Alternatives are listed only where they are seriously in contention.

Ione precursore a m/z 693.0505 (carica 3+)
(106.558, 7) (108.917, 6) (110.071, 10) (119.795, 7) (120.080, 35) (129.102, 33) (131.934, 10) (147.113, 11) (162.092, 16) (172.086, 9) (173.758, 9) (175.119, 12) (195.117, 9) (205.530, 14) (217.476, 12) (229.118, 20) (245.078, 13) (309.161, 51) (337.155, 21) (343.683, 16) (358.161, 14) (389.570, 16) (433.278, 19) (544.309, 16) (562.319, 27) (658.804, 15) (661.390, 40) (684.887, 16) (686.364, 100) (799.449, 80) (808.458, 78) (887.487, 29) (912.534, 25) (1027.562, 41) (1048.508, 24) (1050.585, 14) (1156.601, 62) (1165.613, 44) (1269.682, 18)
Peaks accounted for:
m/z 147.113: y(1) +K
m/z 433.278: y(4) +TGK
m/z 562.319: y(5) +E
m/z 661.390: y(6) +V
m/z 808.458: y(7) +F
m/z 1050.585: y(9) +EL
m/z 1165.613: y(10) +D
m/z 686.364: b(5)
m/z 343.683: b(5)(2+)
m/z 799.449: b(6) +I
m/z 912.534: b(7) +I
m/z 1027.562: b(8) +D
m/z 1156.601: b(9) +E
m/z 1269.682: b(10) +L
m/z 129.102: y(1)-18
m/z 544.309: y(5)-18
m/z 229.118: internal DI
m/z 245.078: internal DE
m/z 358.161: internal IDE
m/z 120.080: immonium F
Possible sequences:
- (+26)-RLFQDIIDELFVETGKK (prob. 65%)
- anything else (prob. 35%)
Observed mass: 2076.130 Da

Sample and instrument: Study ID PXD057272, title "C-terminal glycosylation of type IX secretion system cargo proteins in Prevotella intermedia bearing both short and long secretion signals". Species: Prevotella intermedia ATCC 25611 = DSM 20706. Conditions of this sample: strain: ATCC 25611; medium: brain-heart infusion and tryptic soy broth with hemin, vitamin K and cysteine; time: 24 h growth. Cleavage enzyme: trypsin. Mass spectrometer: Orbitrap Fusion Lumos.